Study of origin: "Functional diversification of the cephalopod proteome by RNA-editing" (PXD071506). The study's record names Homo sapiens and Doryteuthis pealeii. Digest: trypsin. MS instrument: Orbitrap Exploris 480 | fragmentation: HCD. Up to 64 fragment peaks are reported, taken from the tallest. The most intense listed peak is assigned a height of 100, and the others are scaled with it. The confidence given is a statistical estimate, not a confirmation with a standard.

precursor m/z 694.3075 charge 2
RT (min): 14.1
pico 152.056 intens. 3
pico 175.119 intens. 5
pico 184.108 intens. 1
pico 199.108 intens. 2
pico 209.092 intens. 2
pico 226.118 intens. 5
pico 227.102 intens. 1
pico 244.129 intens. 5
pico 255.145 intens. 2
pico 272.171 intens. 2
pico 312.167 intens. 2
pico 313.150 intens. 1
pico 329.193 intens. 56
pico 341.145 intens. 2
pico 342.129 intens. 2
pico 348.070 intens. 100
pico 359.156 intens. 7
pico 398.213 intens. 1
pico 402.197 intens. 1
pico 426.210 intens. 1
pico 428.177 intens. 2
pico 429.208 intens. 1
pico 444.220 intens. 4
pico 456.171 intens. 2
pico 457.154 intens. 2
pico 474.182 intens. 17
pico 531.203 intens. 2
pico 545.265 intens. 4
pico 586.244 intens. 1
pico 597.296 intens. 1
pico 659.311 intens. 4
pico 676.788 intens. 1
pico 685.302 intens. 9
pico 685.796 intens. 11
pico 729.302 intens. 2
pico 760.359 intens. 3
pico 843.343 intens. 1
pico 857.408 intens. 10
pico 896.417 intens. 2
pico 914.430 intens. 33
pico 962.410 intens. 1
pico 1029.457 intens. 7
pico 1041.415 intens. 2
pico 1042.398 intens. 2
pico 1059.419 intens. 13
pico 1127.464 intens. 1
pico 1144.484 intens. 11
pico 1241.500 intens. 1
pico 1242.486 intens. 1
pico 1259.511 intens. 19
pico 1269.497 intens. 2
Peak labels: 175.119 -> y1, 272.171 -> y2, 329.193 -> y3, 444.220 -> y4, 545.265 -> y5, 659.311 -> y6, 760.359 -> y7, 857.408 -> y8, 429.208 -> y8^2, 914.430 -> y9, 1029.457 -> y10, 1144.484 -> y11, 1259.511 -> y12, 244.129 -> b2, 359.156 -> b3, 474.182 -> b4, 531.203 -> b5, 729.302 -> b7, 843.343 -> b8, 1059.419 -> b10, 255.145 -> y2-NH3, 312.167 -> y3-NH3, 426.210 -> y4-H2O, 896.417 -> y9-H2O, 1127.464 -> y11-NH3, 1241.500 -> y12-H2O, 1242.486 -> y12-NH3, 226.118 -> b2-H2O, 227.102 -> b2-NH3, 341.145 -> b3-H2O, 342.129 -> b3-NH3, 456.171 -> b4-H2O, 457.154 -> b4-NH3, 1041.415 -> b10-H2O, 1042.398 -> b10-NH3, 685.302 -> parent-H2O^2, 685.796 -> parent-NH3^2, 199.108 -> int(PT), 313.150 -> int(PTN), 586.244 -> int(PTNTN(deam)G)
Proposed peptide: KDDDGPTNTN(deam)GPR [firm]
Theoretical neutral mass: 1386.6012 Da
Precursor mass error: -0.5 ppm
Bond coverage: 12 of 12
From protein: Synaptosomal-associated protein (Q8T3S4)
Position in protein: 113-125